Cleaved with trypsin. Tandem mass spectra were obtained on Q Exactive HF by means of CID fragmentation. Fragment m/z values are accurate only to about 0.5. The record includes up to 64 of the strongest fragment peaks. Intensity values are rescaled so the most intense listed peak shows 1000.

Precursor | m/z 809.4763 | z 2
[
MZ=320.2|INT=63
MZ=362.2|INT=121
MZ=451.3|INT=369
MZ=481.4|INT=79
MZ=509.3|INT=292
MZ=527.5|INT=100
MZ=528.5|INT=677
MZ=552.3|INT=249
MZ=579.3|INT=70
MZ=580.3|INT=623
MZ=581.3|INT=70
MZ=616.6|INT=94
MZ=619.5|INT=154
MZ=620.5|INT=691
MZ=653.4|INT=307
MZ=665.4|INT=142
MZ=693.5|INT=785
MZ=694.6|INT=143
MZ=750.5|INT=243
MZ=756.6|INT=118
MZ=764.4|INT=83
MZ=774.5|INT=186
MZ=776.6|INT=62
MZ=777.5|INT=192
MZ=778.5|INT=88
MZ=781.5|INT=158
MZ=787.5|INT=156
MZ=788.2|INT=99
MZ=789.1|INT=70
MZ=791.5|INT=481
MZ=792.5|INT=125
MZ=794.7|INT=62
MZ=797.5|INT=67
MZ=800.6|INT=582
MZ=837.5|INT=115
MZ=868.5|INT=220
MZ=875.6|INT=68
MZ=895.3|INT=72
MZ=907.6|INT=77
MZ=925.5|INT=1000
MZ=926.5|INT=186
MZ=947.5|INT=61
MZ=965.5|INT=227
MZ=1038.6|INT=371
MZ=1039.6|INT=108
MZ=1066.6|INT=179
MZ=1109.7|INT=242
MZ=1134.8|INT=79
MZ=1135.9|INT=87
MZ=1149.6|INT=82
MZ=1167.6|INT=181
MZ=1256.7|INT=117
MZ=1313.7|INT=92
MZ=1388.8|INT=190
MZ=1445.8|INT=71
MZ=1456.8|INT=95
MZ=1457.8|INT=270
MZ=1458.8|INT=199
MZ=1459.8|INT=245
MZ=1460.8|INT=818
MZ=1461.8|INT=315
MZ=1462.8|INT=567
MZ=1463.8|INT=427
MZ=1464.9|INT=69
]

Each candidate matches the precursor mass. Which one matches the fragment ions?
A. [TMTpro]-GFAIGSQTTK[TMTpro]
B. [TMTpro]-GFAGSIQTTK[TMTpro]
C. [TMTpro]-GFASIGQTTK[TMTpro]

A ([TMTpro]-GFAIGSQTTK[TMTpro]).

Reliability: 99%
Fragment assignments: 362.2 = b1+ | 451.3 = y1+ | 481.4 = a2+ | 509.3 = b2+ | 552.3 = y2+ or a3+ | 580.3 = b3+ | 581.3 = b3+ 13C | 653.4 = y3+ | 665.4 = a4+ | 693.5 = b4+ | 694.6 = b4+ 13C | 750.5 = b5+ | 764.4 = y4-NH3+ | 781.5 = y4+ | 800.6 = precursor-H2O++ | 837.5 = b6+ | 868.5 = y5+ | 907.6 = y6-H2O+ | 925.5 = y6+ | 926.5 = y6+ 13C | 947.5 = b7-H2O+ | 965.5 = b7+ | 1038.6 = y7+ | 1039.6 = y7+ 13C | 1066.6 = b8+ | 1109.7 = y8+ | 1149.6 = b9-H2O+ | 1167.6 = b9+ | 1256.7 = y9+